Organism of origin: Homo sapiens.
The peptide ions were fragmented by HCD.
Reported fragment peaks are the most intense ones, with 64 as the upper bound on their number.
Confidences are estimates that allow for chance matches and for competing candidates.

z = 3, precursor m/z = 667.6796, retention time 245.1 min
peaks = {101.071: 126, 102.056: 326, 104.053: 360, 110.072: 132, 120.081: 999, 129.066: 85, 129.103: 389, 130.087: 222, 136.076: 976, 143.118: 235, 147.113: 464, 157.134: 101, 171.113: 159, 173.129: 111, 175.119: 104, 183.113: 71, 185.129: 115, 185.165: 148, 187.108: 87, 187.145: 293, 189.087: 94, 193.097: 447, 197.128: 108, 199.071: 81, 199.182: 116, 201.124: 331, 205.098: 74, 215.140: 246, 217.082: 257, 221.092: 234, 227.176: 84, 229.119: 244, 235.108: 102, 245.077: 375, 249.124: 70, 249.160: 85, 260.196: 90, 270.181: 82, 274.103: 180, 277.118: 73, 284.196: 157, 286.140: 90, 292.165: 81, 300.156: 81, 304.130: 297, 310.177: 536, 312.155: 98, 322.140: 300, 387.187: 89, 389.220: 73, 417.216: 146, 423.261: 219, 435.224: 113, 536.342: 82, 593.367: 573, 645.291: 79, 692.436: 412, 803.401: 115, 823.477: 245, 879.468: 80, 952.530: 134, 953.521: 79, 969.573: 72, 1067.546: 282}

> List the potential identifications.
1. GYTLLSEGIDEMVGIIYK | confident

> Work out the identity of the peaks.
102.06 is imm E, 104.05 is imm M, 129.10 is y1-H2O, 130.09 is y1-NH3, 136.08 is imm Y, 143.12 is internal GI-CO, 147.11 is y1, 171.11 is internal GI, 173.13 is internal LS-CO, 183.11 is internal LS-H2O, 187.15 is internal TL-CO, 189.09 is internal SE-CO, 193.10 is a2, 197.13 is internal TL-H2O, 199.07 is internal SE-H2O, 199.18 is internal LL-CO, 201.12 is internal LS, 215.14 is internal TL, 217.08 is internal SE, 221.09 is b2, 227.18 is internal LL, 229.12 is internal ID, 245.08 is internal DE, 270.18 is internal VGI, 274.10 is internal SEG, 284.20 is internal GII, 286.14 is internal GID, 292.17 is y2-H2O, 300.16 is internal EGI, 304.13 is b3-H2O, 310.18 is y2, 322.14 is b3, 387.19 is internal LSEG, 417.22 is b4-H2O, 423.26 is y3, 435.22 is b4, 536.34 is y4, 593.37 is y5, 692.44 is y6, 803.40 is b8-H2O, 823.48 is y7, 1067.55 is y9

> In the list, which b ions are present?
b2, b3 and b4.

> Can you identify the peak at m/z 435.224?
You are looking at b4 at m/z 435.224, which corresponds to the first 4 residues (GYTL), charge 1+.